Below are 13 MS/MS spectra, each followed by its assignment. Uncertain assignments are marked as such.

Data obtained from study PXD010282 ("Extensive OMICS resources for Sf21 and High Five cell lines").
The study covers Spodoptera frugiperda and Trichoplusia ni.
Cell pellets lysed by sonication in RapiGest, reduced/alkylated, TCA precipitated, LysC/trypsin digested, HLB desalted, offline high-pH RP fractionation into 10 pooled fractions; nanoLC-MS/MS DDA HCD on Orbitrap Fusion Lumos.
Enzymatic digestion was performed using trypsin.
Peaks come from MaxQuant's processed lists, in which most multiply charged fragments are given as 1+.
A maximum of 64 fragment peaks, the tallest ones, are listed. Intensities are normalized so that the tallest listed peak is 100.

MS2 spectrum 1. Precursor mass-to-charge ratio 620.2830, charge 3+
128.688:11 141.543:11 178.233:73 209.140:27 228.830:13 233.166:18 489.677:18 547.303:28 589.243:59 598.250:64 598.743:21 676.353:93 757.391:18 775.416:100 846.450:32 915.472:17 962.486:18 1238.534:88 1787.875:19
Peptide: HVSGSSDNNDAVELQMR
Est. probability: 90%
Matched intensity: 41%
Assigned peaks: y4 (547.303), y5 (676.353), y6 (775.416), y7 (846.450), y6-H2O (757.391), a2 (209.140)

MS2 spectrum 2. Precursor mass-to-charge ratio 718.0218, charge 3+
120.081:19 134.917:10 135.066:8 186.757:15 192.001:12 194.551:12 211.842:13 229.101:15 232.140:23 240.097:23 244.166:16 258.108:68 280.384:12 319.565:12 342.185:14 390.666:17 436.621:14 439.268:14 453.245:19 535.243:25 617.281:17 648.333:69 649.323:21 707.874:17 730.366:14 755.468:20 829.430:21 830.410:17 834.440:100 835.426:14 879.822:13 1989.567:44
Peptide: [Acetyl]-ASGLENYVNQTVSVITSDGR
Est. probability: 90%
Matched intensity: 44%
Assigned peaks: y2 (232.140), y5 (535.243), y6 (648.333), y8 (834.440), b3 (258.108), y7-NH3 (730.366), b3-H2O (240.097)

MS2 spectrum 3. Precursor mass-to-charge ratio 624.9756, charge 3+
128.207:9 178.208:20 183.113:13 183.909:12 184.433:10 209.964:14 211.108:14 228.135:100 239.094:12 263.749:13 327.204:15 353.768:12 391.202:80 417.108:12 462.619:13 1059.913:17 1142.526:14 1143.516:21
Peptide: LNLSESSSGSQGHVVPM[Oxidation]K
Est. probability: 60%
Assigned peaks: y3 (391.202), b2 (228.135), y3-CH4SO (327.204), b2-NH3 (211.108)

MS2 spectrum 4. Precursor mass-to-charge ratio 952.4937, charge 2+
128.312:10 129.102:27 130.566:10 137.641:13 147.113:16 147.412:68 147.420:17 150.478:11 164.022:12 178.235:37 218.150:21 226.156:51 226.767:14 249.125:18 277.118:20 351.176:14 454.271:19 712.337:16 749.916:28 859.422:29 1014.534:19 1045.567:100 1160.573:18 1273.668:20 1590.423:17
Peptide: FEEPKLDPINEQFVAK
Est. probability: 90%
Matched intensity: 55%
Assigned peaks: y1 (147.113), y2 (218.150), y9 (1045.567), y11 (1273.668), y13²⁺ (749.916), b2 (277.118), b7 (859.422), y1-H2O (129.102), b12-NH3²⁺ (712.337), a2 (249.125), int. PK (226.156)

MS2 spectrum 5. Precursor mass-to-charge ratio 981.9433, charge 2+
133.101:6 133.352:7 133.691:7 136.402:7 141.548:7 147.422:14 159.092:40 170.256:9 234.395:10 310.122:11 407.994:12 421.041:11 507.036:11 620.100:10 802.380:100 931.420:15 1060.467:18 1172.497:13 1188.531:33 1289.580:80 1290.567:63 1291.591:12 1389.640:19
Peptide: TSWAEVTQEEPNSSNQR
Est. probability: 90%
Matched intensity: 56%
Assigned peaks: y7 (802.380), y8 (931.420), y9 (1060.467), y10 (1188.531), y11 (1289.580), W immonium (159.092)

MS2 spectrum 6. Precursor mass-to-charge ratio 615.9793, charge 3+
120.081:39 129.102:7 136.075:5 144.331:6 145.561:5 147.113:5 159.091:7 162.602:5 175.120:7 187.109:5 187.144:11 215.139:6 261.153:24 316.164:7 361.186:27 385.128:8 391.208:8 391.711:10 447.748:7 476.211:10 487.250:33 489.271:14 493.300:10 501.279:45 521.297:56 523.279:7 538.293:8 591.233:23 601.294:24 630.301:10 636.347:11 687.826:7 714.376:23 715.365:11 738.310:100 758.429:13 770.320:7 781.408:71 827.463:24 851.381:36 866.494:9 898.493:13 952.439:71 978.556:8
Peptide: RHNLPYITIFDDEGR
Est. probability: 99%
Matched intensity: 62%
Assigned peaks: y1 (175.120), y3 (361.186), y4 (476.211), y5 (591.233), y6 (738.310), y7 (851.381), y8 (952.439), b4 (521.297), b4²⁺ (261.153), b6 (781.408), b6²⁺ (391.208), b7²⁺ (447.748), b8-H2O²⁺ (489.271), a4 (493.300), int. IT-CO (187.144), int. IT (215.139), F immonium (120.081), Y immonium (136.075)

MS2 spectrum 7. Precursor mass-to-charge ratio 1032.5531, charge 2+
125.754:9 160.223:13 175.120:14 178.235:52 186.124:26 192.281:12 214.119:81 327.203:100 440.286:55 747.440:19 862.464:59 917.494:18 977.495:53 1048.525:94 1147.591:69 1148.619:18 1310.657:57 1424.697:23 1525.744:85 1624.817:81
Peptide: LVNLFDKM[Oxidation]VTEGVMKPAR
Est. probability: 45%
Also possible: LVNLFDKMVTEGVM[Oxidation]KPAR (confidence 10%)
Assigned peaks, assuming the first: y1 (175.120), y14 (1624.817), b3 (327.203), b4 (440.286)

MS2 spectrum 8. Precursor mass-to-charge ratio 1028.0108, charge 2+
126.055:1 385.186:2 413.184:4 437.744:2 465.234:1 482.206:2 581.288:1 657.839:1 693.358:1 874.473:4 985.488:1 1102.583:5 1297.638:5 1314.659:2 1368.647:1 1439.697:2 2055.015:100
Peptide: [Gln->pyro-Glu]-QPGFSVAAPDLDEVRESVR
Est. probability: 90%
Matched intensity: 94%
Assigned peaks: y7 (874.473), y9 (1102.583), y11 (1314.659), y11²⁺ (657.839), y12²⁺ (693.358), b4 (413.184), y11-NH3 (1297.638), y13-NH3 (1439.697), b5-H2O (482.206), a4 (385.186), precursor (2055.015)

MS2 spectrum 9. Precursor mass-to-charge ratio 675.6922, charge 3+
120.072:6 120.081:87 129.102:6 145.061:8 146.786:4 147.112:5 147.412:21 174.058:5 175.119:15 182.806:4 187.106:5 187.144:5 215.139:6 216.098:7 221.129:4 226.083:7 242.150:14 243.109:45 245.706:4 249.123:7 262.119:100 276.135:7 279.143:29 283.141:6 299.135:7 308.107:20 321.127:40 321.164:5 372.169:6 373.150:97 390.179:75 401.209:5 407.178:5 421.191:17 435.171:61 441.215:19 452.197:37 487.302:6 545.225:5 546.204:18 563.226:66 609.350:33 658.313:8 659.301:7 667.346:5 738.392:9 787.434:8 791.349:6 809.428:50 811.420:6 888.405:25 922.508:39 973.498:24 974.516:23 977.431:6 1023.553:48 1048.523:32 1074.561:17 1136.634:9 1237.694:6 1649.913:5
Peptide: SGATEVATATLTIAEPHSIR
Est. probability: 99%
Matched intensity: 18%
Assigned peaks: y1 (175.119), y5 (609.350), y6 (738.392), y7 (809.428), y8 (922.508), y9 (1023.553), y10 (1136.634), y11 (1237.694), b2 (145.061), b3 (216.098), b4-H2O (299.135)

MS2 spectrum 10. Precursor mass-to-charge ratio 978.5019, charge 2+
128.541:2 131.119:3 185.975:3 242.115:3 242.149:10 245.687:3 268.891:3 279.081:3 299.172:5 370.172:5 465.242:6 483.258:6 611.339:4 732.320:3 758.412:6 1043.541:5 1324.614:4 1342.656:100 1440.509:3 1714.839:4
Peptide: IQGTTIPSDGEVFSYTLK
Est. probability: 90%
Matched intensity: 78%
Assigned peaks: y5 (611.339), y6 (758.412), y9 (1043.541), y12 (1342.656), y16 (1714.839), b2 (242.149), b3 (299.172), b5-H2O (483.258)

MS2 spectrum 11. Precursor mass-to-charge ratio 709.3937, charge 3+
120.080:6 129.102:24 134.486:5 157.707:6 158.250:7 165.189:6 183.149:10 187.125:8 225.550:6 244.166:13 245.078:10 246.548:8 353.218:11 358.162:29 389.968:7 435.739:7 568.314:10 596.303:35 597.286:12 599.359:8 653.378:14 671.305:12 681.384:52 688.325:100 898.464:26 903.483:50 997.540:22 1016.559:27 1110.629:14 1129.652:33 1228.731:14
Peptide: KTNTENPLVLIDEVDKIGK
Est. probability: 90%
Matched intensity: 61%
Assigned peaks: y8 (903.483), y9 (1016.559), y10 (1129.652), y11 (1228.731), b6 (688.325), b8 (898.464), b9 (997.540), b10 (1110.629), y1-H2O (129.102), b6-NH3 (671.305), int. DE (245.078), int. IDE (358.162)

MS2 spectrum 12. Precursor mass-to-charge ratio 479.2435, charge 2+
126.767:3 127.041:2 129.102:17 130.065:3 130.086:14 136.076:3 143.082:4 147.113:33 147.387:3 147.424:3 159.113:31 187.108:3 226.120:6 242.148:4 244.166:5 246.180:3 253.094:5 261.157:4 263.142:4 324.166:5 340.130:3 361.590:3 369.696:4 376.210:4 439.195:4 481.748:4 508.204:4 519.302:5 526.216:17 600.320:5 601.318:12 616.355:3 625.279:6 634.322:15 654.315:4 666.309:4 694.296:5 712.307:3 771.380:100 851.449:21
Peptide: SVHDSWVK
Est. probability: 99%
Matched intensity: 63%
Assigned peaks: y1 (147.113), y2 (246.180), y5 (634.322), y6 (771.380), b2 (187.108), b3 (324.166), b4 (439.195), b6 (712.307), y1-H2O (129.102), y1-NH3 (130.086), b6-H2O (694.296), a2 (159.113), int. HD (253.094)

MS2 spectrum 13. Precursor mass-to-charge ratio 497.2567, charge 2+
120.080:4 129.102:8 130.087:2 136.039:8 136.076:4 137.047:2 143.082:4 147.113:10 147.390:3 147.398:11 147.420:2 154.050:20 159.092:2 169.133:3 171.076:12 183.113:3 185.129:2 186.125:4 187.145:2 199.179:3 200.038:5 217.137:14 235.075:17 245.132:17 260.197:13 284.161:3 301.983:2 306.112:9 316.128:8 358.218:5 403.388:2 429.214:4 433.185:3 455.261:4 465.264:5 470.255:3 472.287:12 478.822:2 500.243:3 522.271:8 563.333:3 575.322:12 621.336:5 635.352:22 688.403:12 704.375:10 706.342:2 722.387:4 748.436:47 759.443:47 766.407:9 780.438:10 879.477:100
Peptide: SM[Oxidation]ALWELK
Est. probability: 99%
Matched intensity: 28%
Assigned peaks: y1 (147.113), y2 (260.197), y4 (575.322), y5 (688.403), y6 (759.443), b2 (235.075), b3 (306.112), y1-H2O (129.102), y1-NH3 (130.087), b2-CH4SO (171.076), int. LWE (429.214), W immonium (159.092)